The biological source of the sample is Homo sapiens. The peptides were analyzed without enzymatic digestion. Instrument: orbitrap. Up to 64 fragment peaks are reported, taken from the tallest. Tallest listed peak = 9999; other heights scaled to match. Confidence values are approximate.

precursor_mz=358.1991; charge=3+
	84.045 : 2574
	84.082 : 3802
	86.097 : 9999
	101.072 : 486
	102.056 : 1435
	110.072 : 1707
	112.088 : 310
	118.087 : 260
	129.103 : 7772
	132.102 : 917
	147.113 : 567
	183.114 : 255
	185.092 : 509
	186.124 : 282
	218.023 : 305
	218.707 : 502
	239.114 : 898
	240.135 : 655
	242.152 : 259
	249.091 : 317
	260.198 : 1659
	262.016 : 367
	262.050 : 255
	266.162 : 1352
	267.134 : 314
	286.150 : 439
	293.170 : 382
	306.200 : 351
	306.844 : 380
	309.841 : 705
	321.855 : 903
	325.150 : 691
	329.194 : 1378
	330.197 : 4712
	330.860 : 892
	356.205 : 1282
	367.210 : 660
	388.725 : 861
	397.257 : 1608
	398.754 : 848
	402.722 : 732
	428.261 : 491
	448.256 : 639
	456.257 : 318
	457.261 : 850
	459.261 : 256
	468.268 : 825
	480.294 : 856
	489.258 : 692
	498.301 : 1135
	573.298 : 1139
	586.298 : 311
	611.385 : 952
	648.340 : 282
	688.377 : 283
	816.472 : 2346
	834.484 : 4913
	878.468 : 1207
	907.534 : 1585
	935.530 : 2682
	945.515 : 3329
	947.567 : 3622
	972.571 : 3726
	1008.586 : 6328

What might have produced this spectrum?
M[Oxidation]EGKLTHKI (very high, 99%)

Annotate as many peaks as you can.
E-H2O immonium 84.05; K-NH3 immonium 84.08; L/I immonium 86.10; E immonium 102.06; H immonium 110.07; y1 132.10; a2 249.09; y2 260.20; y5++ 306.20; int(THK) 367.21; y3 397.26; y7++ 398.75; y4-H2O 480.29; y4 498.30; y5 611.39; y8-H2O 907.53

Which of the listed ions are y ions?
y1, y2, y3, y4, y5 and y7.

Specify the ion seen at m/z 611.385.
Ion y5 is the peak at m/z 611.385: the last 5 residues (LTHKI), charge 1+.